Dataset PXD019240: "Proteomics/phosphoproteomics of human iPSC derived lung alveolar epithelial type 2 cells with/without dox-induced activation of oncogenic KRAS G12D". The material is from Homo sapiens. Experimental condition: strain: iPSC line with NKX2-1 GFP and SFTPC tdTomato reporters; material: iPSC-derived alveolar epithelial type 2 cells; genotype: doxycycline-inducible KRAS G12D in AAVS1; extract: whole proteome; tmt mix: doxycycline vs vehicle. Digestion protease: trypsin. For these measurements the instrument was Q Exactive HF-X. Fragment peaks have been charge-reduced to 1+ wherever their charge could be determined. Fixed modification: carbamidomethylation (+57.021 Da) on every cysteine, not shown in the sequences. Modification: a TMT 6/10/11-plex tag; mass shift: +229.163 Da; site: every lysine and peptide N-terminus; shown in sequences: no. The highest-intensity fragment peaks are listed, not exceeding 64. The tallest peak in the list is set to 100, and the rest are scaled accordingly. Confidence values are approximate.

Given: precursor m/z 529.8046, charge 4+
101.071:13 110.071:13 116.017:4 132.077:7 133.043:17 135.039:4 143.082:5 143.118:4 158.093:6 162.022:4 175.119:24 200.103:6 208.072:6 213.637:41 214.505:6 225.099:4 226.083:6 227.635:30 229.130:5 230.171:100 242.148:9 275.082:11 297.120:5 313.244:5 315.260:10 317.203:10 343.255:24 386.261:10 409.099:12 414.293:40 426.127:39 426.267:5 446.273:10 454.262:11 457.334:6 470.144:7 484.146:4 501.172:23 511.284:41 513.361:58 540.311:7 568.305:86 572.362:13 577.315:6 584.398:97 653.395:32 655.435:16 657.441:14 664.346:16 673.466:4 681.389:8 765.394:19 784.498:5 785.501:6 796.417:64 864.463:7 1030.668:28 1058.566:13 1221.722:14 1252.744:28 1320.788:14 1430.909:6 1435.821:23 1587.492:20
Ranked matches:
#1 SHGGIDVKVTSMSLAR: very strong
Modified residues: only the fixed ones
Monoisotopic mass: 2115.1876 Da
Mass error: +0.8 ppm
Bond coverage: 13 of 15
Organism: Homo sapiens
Observed mass: 2115.189 Da
Interpreted peaks: y1 +R = 175.12; y4 +SLA = 446.27; y5 +M = 577.32; y6 +S = 664.35; y7 +T = 765.39; y8 +V = 864.46; y9 +K = 1221.72; y10 +V = 1320.79; y11 +D = 1435.82; b1 +S = 317.20; b2 +H = 454.26; b2^2 = 227.64; b3 +G = 511.28; b4 +G = 568.31; b5 +I = 681.39; b6 +D = 796.42; b8 +VK = 1252.74; y1-17 = 158.09; y2-17 = 229.13; a2 = 426.27; a4 = 540.31; a5 = 653.40; internal DVK = 572.36; H immonium = 110.07; intact tag = 230.17